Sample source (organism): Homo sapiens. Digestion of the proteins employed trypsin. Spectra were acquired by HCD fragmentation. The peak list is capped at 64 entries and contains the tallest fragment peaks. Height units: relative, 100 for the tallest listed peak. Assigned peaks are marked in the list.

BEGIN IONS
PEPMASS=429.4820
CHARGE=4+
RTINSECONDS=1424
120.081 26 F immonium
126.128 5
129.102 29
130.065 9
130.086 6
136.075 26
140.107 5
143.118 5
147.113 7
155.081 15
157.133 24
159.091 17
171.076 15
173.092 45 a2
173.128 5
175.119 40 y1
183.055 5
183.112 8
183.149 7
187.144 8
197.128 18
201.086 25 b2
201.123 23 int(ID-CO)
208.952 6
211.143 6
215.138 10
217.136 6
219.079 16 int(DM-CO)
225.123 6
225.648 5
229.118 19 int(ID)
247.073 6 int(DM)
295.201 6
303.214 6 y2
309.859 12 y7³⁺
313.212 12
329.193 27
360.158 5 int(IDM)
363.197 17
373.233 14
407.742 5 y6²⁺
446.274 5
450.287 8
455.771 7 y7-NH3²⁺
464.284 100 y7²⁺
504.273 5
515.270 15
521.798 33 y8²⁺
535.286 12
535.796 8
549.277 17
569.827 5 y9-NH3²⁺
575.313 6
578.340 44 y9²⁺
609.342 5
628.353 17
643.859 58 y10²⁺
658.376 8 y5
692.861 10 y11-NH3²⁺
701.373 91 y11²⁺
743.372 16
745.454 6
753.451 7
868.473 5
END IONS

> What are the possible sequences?
#1 AEIDMLDIRAHFKR (firm, 99%)

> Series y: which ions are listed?
y1, y2, y5, y6, y7, y8, y9, y10 and y11.

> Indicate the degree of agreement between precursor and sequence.
Theoretical m/z = 429.4819, thus error = +0.3 ppm.

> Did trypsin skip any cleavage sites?
Missed cleavage count: 2; located after R9 and K13.